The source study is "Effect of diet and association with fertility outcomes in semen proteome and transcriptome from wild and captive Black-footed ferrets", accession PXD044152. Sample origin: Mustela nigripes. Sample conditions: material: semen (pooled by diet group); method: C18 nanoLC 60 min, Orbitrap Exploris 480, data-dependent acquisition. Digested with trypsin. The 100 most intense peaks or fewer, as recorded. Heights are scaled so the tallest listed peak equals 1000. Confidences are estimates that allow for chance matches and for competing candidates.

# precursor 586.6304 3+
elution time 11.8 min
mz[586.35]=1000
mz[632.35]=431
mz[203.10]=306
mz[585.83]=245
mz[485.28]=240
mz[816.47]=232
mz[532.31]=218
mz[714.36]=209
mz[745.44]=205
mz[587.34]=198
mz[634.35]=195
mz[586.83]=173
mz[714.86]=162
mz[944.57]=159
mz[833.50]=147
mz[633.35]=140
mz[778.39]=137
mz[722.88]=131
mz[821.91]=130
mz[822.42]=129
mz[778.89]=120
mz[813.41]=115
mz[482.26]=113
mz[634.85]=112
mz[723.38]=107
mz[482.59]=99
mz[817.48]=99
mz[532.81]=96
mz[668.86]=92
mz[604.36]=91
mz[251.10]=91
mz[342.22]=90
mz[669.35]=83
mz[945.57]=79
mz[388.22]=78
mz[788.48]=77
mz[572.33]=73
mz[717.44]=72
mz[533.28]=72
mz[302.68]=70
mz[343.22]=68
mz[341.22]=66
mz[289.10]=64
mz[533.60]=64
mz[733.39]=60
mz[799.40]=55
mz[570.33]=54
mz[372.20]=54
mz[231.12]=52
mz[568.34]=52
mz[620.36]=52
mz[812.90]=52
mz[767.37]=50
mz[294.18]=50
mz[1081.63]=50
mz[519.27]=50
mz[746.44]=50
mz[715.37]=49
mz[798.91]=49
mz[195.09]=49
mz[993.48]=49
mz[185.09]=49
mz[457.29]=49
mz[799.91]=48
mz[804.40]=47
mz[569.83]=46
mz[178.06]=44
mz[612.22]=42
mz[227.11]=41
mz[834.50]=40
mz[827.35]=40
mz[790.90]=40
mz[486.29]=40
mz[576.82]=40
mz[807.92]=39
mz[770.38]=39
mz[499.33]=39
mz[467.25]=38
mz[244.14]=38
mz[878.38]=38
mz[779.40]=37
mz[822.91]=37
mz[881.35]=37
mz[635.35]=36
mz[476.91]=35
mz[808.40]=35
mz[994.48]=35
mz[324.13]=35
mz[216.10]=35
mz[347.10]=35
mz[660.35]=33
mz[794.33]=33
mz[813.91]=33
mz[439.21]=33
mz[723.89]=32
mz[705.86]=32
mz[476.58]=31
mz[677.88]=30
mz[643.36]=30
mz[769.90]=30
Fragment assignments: 203.10 = y2 | 244.14 = b2 | 372.20 = b4 | 485.28 = b5 | 632.35 = b6 | 745.44 = b7 | 816.47 = b8 | 944.57 = b9 | 1081.63 = b10 | 569.83 = b11++ | 634.35 = b12++ | 714.36 = b13++ | 778.39 = b14++ | 821.91 = b15++ | 185.09 = y2-H2O | 227.11 = b2-NH3 | 532.31 = b10-H2O++ | 705.86 = b13-NH3++ | 812.90 = b15-H2O++ | 457.29 = a5 | 604.36 = a6 | 717.44 = a7 | 788.48 = a8 | 195.09 = internal HG | 216.10 = internal QS | 289.10 = internal C(cam)Q | 324.13 = internal HGE | 347.10 = internal GEC(cam) | 486.29 = b5 13C | 532.81 = b10-H2O++ 13C | 570.33 = b11++ 13C | 633.35 = b6 13C | 634.85 = b12++ 13C | 635.35 = b12++ 13C2 | 714.86 = b13++ 13C | 715.37 = b13++ 13C2 | 746.44 = b7 13C | 778.89 = b14++ 13C | 779.40 = b14++ 13C2 | 817.48 = b8 13C | 822.42 = b15++ 13C | 822.91 = b15++ 13C2 | 945.57 = b9 13C
Best match: SRGALFLAKHGEC(cam)QSP
Reliability: 0.99
Modified residues: carbamidomethylation on C13
Explained intensity: 50%
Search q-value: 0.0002
Source protein: Double-headed protease inhibitor, submandibular gland (LOC101672856, A0A8U0SRW8)
Neutral mass: 1756.869 Da
Order taken from the database: S1-R2, G3-A4